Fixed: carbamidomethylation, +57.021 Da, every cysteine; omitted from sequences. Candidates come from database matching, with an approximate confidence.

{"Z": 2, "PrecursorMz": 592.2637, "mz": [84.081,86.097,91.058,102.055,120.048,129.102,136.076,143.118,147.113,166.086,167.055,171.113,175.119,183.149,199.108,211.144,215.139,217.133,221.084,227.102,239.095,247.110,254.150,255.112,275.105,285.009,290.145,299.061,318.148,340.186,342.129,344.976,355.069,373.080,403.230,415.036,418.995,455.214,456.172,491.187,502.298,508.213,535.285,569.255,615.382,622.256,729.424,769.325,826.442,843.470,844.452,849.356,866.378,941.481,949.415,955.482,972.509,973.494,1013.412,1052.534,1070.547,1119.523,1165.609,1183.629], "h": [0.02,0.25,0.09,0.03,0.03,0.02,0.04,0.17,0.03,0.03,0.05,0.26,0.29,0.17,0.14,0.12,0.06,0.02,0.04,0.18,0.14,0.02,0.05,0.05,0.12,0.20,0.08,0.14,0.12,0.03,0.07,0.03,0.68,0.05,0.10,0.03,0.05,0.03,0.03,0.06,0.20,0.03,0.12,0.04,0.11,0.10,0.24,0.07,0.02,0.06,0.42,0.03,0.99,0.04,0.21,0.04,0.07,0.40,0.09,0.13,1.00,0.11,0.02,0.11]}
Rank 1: AVM(ox)PFNW(diox)DR (90%)
PTMs: oxidation on M3 and dioxidation on W7
Elemental formula: C52H74N14O16S
Theoretical neutral mass: 1182.5128 Da
Error: +0.0 ppm
Matched intensity: 29%
Bond coverage: 7 of 8
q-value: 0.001
Protein: Putative S-layer domain protein (NCAV_1577, A0A2K5ASX3)
Protein's organism: Candidatus Nitrosocaldus
Neutral mass: 1182.513 Da
Order not fixed by the main ion series: A1-V2
Marked peaks: 866.378 = y6, 175.119 = y1, 171.113 = b2, 949.415 = y7-CH4SO, 143.118 = a2, 318.148 = b3, 622.256 = y4, 1013.412 = y7, 290.145 = y2, 769.325 = y5, 491.187 = y3-NH3, 254.150 = b3-CH4SO, 849.356 = y6-NH3, 508.213 = y3

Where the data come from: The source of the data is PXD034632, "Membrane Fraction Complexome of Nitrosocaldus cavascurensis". The sample was prepared from Candidatus Nitrosocaldus cavascurensis. Sample conditions: material: cell membrane fraction; medium: freshwater medium with 1 mM ammonium chloride and 1 mM pyruvate; setting: bioreactor batch culture at 68 °C, pH 7.0; extract: n-dodecyl-beta-D-maltoside solubilized membrane proteins, blue-native PAGE gel bands. Proteolytic enzyme: trypsin. Instrument = Q Exactive HF. The software merged each recognised isotope cluster into one peak at charge 1.